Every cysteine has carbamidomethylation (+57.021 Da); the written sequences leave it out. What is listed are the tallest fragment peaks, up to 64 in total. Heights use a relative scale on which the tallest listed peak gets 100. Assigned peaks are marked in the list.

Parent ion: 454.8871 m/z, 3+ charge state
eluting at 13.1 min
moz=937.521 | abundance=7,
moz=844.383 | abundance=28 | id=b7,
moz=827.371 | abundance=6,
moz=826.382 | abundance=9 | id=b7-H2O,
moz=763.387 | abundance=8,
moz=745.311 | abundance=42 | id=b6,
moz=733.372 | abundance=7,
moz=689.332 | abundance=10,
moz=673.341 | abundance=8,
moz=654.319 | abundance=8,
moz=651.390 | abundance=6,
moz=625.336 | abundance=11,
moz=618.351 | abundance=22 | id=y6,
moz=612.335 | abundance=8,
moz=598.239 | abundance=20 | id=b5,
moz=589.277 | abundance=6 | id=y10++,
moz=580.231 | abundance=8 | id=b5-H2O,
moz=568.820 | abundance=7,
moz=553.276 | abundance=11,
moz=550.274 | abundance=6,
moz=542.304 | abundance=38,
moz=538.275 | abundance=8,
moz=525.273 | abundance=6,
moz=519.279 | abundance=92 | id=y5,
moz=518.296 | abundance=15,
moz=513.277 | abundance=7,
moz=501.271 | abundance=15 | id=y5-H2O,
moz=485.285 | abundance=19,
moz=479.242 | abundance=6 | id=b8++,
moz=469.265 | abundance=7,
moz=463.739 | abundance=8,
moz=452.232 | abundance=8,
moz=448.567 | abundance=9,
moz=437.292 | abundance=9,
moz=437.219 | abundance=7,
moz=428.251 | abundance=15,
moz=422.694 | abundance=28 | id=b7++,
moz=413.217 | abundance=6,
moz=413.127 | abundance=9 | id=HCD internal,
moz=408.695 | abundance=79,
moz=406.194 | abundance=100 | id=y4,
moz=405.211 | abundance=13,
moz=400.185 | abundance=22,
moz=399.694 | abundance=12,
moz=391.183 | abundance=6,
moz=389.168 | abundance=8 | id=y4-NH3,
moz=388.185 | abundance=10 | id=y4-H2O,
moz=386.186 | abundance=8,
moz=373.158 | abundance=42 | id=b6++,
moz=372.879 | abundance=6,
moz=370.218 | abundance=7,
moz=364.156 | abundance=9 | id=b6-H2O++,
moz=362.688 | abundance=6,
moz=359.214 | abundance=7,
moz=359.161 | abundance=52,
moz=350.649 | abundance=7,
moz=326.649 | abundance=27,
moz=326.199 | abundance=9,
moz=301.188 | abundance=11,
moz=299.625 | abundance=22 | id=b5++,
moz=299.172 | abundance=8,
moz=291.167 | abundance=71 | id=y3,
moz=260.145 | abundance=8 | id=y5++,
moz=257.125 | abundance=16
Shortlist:
1) GKHCDFVIN(+0.98)SGK [0.99]
Calculated mass: 1361.6398 Da
Mass error: -0.2 ppm
Matched intensity: 50%
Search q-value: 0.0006
From protein: FHA domain protein (MXAN_3104, Q1D7R6)
Position in protein: 221-232
Protein's organism: Myxococcus xanthus

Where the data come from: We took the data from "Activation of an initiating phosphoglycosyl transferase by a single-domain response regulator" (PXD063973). In terms of species, the sample is from Myxococcus xanthus DK 1622. The sample: strain: DK1622 background; material: cells. Enzyme used for proteolysis: trypsin. Acquired on Orbitrap Exploris 480 with HCD.